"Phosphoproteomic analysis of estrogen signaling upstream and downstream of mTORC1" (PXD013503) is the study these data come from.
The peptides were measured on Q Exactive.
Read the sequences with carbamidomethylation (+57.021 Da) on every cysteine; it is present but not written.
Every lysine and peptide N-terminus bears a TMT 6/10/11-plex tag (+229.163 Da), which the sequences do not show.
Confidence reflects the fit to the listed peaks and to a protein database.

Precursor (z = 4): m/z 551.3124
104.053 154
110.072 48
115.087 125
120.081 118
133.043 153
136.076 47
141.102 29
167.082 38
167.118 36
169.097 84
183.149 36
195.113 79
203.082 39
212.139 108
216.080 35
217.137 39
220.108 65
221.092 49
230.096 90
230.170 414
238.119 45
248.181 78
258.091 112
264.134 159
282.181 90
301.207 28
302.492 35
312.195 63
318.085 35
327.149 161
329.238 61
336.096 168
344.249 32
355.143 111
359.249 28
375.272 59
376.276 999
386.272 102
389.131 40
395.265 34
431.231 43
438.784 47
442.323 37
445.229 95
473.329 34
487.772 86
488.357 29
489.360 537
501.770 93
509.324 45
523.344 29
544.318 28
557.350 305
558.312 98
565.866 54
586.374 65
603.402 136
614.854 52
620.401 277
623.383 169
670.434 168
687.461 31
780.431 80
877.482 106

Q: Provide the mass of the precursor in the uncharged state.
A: Neutral mass = 4 × (m/z − 1.00728) = 2201.220 Da.

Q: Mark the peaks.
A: 376.28 y1 +K | 489.36 y2 +L | 620.40 y3 +M | 780.43 y4 +C | 877.48 y5 +P | 487.77 y6(2+) +P | 544.32 y7(2+) +L | 386.27 b1 +R | 445.23 b6(2+) | 501.77 b7(2+) +L | 558.31 b8(2+) +L | 614.85 b9(2+) +L | 359.25 y1-NH3 | 623.38 b4-H3PO4 | 312.20 b4-H3PO4(2+) | 509.32 b8-H3PO4(2+) | 565.87 b9-H3PO4(2+) | 141.10 int. PA-CO | 167.12 int. PP-CO | 169.10 int. PA | 195.11 int. PP | 230.10 int. PC-CO | 258.09 int. PC | 282.18 int. PAL | 318.09 int. PAS[+79.9663]-H2O | 336.10 int. PAS[+79.9663] | 355.14 int. PPC | 389.13 int. PCM | 395.27 int. PALL | 104.05 imm(M) | 133.04 imm(C(cam)) | 230.17 intact tag

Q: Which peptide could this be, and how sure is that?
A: {"RPAS[+79.9663]PALLLPPCMLK": 0.99}